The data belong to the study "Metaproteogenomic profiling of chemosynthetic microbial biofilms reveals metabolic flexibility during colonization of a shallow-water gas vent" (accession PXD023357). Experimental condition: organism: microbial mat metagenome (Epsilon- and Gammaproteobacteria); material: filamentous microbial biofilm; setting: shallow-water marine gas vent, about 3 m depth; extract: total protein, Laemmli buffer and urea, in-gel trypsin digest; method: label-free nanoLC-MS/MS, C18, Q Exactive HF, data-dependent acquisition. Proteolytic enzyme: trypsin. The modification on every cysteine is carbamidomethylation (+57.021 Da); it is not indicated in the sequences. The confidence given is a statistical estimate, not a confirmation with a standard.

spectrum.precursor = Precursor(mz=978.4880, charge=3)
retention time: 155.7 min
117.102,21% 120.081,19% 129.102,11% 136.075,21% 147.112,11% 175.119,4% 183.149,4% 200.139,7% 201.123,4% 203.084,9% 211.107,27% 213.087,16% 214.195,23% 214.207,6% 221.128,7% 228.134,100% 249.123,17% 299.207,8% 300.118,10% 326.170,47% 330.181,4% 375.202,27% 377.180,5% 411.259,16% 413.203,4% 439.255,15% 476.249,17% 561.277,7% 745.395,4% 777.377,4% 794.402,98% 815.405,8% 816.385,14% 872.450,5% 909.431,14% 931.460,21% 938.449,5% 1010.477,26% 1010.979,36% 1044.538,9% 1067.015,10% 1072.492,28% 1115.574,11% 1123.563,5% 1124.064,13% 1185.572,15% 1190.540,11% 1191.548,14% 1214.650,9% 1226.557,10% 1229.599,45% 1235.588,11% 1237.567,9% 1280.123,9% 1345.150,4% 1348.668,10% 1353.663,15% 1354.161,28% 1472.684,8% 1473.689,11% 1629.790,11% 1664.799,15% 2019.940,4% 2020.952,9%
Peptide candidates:
1. VQFTPDLLPSDIIGTEIYDPSTNTFK with a sodium ion in place of a proton (+21.982 Da) (unlocalised) (prob. 0.90)
Peak labels:
y(1)+ 147.112
y(7)+ 794.402
y(8)+ 909.431
y(9)+ 1072.492
y(10)+ 1185.572
y(13)+ 1472.684
y(18)+ 2019.940
y(18)++ 1010.477
y(19)++ 1067.015
y(20)++ 1123.563
y(22)++ 1229.599
y(23)++ 1280.123
y(24)++ 1353.663
b(2)+ 228.134
b(3)+ 375.202
b(4)+ 476.249
b(11)+ 1235.588
b(12)+ 1348.668
y(1)-H2O+ 129.102
y(7)-NH3+ 777.377
y(24)-NH3++ 1345.150
b(2)-NH3+ 211.107
a(2)+ 200.139
internal PD 213.087
internal FT-CO 221.128
internal FT 249.123
internal DPS 300.118
internal PDL 326.170
internal QFT 377.180
internal LLPS 411.259
internal PDLL 439.255
immonium F 120.081
immonium Y 136.075
y(18)++ isotope 1010.979
y(24)++ isotope 1354.161
y(13)+ isotope 1473.689
y(18)+ isotope 2020.952